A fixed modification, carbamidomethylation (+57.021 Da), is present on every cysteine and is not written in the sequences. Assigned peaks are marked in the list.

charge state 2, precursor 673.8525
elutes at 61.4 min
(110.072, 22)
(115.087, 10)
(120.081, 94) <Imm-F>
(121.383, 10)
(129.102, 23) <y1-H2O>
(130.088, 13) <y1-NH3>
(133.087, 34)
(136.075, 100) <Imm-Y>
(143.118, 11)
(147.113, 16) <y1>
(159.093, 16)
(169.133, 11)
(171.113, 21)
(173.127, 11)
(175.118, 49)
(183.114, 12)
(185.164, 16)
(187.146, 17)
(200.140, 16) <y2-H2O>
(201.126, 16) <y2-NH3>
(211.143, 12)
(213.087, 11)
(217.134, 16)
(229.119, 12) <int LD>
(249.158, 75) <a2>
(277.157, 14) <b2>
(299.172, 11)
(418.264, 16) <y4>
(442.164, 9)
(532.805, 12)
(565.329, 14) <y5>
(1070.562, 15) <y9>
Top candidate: LYLDNYFSIAK
Confidence: highly likely
PTMs: none
Formula: C65H95N13O18
Monoisotopic mass: 1345.6918 Da
Precursor error: -1.0 ppm
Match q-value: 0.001
Taxon: Mycobacterium tuberculosis
Order taken from the database: L1-Y2, L3-Y6, S8-A10

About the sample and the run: This one is from Mycobacterium tuberculosis. Conditions of this sample: material: cells; medium: Middlebrook 7H9 with OADC; extract: whole-cell lysate, in-gel trypsin digest. Peptides were generated by digestion with trypsin. Instrument | Q Exactive.